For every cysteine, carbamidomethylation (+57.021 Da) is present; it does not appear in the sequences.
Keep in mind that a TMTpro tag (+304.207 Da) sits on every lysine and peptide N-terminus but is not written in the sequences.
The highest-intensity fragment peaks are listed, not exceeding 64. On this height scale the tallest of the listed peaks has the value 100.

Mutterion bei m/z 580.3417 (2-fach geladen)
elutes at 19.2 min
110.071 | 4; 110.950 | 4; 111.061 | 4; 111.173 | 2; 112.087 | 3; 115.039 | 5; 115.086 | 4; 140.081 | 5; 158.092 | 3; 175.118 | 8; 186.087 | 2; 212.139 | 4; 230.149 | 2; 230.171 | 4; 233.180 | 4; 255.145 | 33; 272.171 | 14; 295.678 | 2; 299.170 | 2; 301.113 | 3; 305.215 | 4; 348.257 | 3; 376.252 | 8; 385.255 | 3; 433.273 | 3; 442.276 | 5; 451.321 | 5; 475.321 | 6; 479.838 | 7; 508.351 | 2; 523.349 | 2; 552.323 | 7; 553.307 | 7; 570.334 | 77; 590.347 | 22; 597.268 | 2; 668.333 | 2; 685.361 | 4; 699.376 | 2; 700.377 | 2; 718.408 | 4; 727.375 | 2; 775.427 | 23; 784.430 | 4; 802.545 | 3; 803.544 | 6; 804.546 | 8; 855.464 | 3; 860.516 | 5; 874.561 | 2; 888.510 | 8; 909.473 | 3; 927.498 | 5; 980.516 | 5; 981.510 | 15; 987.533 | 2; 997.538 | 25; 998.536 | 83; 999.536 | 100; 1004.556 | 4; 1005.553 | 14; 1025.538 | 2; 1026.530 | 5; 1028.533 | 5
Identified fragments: y5 = 570.334; y2-NH3 = 255.145; b5 = 775.427; b3 = 590.347; y2 = 272.171; y1 = 175.118; b6 = 888.510; b1 = 376.252; y5-NH3 = 553.307; b2 = 475.321; a6 = 860.516; y4 = 442.276; y7 = 784.430; y6 = 685.361; tag ion = 305.215; b4 = 718.408; y1-NH3 = 158.092; imm R-NH3 = 112.087; a1 = 348.257; int DQG = 301.113; y3 = 385.255; y6-NH3 = 668.333; int QGL = 299.170
Possible peptides:
1. AVDQGLPR (prob. 99%)
Modified residues: only the fixed ones | Monoisotopic mass: 1158.6682 Da | Bonds covered: 7 of 7 | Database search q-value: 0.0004 | Residues whose order the peaks leave open: none

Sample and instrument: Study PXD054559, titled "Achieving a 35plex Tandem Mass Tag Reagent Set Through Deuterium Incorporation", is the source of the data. Sampled organism(s): Homo sapiens. Recorded for this sample: material: cells. The peptides result from digestion with trypsin. Fragmentation by HCD.